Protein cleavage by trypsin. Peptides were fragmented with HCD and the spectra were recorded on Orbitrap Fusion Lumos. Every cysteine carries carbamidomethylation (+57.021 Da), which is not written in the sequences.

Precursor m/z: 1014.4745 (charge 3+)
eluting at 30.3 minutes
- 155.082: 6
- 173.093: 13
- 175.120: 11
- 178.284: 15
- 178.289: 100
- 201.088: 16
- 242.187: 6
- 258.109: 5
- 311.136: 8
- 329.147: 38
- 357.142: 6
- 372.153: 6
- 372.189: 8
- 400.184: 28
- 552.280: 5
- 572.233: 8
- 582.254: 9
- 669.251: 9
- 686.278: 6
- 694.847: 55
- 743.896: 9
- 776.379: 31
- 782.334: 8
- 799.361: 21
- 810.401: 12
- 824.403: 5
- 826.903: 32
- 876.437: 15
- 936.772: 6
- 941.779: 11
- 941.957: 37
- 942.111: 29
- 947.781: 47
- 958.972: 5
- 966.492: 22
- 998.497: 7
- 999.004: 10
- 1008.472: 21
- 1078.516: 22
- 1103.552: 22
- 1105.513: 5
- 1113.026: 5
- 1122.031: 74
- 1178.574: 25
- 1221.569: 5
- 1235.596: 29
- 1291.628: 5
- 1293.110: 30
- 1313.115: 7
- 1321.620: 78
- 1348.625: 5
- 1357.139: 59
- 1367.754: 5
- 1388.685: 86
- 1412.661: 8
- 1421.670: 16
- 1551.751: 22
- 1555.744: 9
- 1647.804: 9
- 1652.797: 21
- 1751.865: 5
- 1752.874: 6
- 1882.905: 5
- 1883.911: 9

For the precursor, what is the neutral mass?
The neutral mass is 3040.402 Da, from (m/z − 1.00728) × 3.

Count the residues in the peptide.
27 residues long.

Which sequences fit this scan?
#1 AEQAGDNLSCIMVTYPSTHGVYEETIR | 99%

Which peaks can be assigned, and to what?
175.120 is y1 +R | 810.401 is y6 | 966.492 is y8 +GV | 1103.552 is y9 +H | 552.280 is y9(2+) | 1291.628 is y11 +ST | 1388.685 is y12 +P | 694.847 is y12(2+) | 1551.751 is y13 +Y | 776.379 is y13(2+) | 1652.797 is y14 +T | 826.903 is y14(2+) | 1751.865 is y15 +V | 876.437 is y15(2+) | 1882.905 is y16 +M | 941.957 is y16(2+) | 998.497 is y17(2+) +I | 1078.516 is y18(2+) +C | 1122.031 is y19(2+) +S | 1178.574 is y20(2+) +L | 1235.596 is y21(2+) +N | 1293.110 is y22(2+) +D | 1321.620 is y23(2+) +G | 1357.139 is y24(2+) +A | 947.781 is y25(3+) +Q | 201.088 is b2 +AE | 329.147 is b3 +Q | 400.184 is b4 +A | 572.233 is b6 +GD | 686.278 is b7 +N | 799.361 is b8 +L | 1113.026 is y19-H2O(2+) | 1313.115 is y23-NH3(2+) | 1348.625 is y24-NH3(2+) | 1412.661 is y25-NH3(2+) | 311.136 is b3-H2O | 669.251 is b7-NH3 | 782.334 is b8-NH3 | 173.093 is a2 | 372.189 is a4 | 1008.472 is precursor-H2O(3+) | 258.109 is internal EQ | 372.153 is internal QAGD | 999.004 is y17(2+) isotope | 1752.874 is y15 isotope | 1883.911 is y16 isotope